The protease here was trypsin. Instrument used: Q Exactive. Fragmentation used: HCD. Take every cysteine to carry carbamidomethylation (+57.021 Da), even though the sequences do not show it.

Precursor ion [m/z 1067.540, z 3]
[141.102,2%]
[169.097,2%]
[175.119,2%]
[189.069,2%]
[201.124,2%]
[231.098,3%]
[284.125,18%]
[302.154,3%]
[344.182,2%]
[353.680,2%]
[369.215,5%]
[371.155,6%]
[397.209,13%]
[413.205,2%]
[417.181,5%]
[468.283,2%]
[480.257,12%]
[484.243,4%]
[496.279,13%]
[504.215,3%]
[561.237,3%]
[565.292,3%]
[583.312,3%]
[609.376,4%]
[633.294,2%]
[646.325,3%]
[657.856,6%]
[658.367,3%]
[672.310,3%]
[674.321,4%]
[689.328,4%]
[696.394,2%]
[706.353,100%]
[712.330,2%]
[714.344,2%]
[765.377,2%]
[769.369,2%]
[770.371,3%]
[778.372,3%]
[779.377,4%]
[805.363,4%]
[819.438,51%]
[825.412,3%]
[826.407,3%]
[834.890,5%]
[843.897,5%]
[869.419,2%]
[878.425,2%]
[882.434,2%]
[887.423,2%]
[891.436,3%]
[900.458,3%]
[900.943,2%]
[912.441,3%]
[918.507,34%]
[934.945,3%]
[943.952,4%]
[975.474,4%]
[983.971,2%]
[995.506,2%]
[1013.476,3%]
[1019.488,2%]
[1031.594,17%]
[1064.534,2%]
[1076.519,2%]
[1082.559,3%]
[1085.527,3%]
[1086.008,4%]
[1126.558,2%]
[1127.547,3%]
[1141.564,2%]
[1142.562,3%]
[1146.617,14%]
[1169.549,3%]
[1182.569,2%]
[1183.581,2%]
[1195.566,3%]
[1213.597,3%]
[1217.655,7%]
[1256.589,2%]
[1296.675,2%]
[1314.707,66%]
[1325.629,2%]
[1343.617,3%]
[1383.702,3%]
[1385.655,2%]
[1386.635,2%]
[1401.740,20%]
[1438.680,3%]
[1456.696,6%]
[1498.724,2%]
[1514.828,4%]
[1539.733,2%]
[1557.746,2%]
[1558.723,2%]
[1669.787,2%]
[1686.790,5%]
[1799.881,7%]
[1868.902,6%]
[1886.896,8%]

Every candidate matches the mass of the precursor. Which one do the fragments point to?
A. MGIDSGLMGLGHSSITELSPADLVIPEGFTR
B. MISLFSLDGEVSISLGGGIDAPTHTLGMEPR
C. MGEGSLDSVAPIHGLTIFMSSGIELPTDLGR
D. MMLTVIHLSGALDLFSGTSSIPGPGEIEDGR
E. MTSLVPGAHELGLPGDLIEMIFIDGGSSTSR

The answer is A.

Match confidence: 0.99
Fragment assignments: 175.12 is y1 | 480.26 is y4 | 706.35 is y6 | 353.68 is y6²⁺ | 819.44 is y7 | 918.51 is y8 | 1031.59 is y9 | 1146.62 is y10 | 1217.66 is y11 | 1314.71 is y12 | 657.86 is y12²⁺ | 1401.74 is y13 | 1514.83 is y14 | 189.07 is b2 | 302.15 is b3 | 417.18 is b4 | 504.22 is b5 | 561.24 is b6 | 674.32 is b7 | 805.36 is b8 | 975.47 is b10 | 1169.55 is b12 | 1256.59 is b13 | 1343.62 is b14 | 672.31 is b14²⁺ | 1456.70 is b15 | 1557.75 is b16 | 779.38 is b16²⁺ | 1686.79 is b17 | 843.90 is b17²⁺ | 1799.88 is b18 | 1886.90 is b19 | 943.95 is b19²⁺ | 1085.53 is b22²⁺ | 1296.68 is b26²⁺ | 689.33 is y6-NH3 | 565.29 is y10-NH3²⁺ | 1438.68 is b15-H2O | 1539.73 is b16-H2O | 770.37 is b16-H2O²⁺ | 834.89 is b17-H2O²⁺ | 891.44 is b18-H2O²⁺ | 1868.90 is b19-H2O | 934.95 is b19-H2O²⁺ | 1076.52 is b22-H2O²⁺ | 646.33 is a7 | 141.10 is int(PA-CO) | 169.10 is int(PA) | 201.12 is int(SI) | 231.10 is int(TE) | 284.13 is int(PAD) | 344.18 is int(ITE) | 369.22 is int(LSPA) | 371.16 is int(SPAD) | 397.21 is int(PADL) | 496.28 is int(PADLV)